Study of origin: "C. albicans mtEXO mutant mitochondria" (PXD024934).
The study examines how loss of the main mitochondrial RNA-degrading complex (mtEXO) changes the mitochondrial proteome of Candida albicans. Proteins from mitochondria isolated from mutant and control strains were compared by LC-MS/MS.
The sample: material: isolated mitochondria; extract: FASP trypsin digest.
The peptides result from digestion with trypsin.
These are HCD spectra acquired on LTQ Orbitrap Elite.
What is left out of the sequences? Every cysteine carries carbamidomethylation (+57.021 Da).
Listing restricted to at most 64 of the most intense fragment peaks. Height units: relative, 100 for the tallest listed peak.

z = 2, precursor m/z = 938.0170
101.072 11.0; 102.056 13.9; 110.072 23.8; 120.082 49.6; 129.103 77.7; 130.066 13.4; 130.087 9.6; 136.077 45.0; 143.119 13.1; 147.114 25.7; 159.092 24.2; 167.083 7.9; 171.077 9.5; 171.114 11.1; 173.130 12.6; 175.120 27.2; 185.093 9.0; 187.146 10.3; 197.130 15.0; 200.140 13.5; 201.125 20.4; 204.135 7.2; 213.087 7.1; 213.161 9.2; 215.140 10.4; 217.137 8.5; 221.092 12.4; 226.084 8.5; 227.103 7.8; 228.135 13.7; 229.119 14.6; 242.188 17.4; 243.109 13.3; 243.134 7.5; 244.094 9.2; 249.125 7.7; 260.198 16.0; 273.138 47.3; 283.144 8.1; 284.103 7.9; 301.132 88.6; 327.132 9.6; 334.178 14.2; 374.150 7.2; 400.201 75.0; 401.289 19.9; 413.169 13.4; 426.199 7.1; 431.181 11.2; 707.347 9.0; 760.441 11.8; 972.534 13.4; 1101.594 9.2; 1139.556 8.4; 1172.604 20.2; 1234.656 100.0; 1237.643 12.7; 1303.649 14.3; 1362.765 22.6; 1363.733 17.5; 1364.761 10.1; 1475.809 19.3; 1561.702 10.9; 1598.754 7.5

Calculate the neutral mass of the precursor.
That works out to 1874.019 Da: (m/z − 1.00728) × 2.

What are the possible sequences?
NWVIKPVYDMLDILR
Est. probability: 99%

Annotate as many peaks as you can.
ion	m/z
y10	1234.656
b2	301.132
b3	400.201
a2	273.138
immonium Y	136.077
y1	175.120
immonium W	159.092
y11	1362.765
int(LD-28)	201.125
y3	401.289
int(IK)	242.188
int(PV)	197.130
int(LD)	229.119
y6	760.441
int(VI)	213.161
b2-17	284.103

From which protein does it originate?
Nuclear control of ATPase protein 2 (CAALFM_C303510CA, A0A1D8PJP3), residues 432 to 446.

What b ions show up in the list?
b2 and b3.

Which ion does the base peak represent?
That's y10 at m/z 1234.656, in other words the last 10 residues (PVYDMLDILR), charge 1+.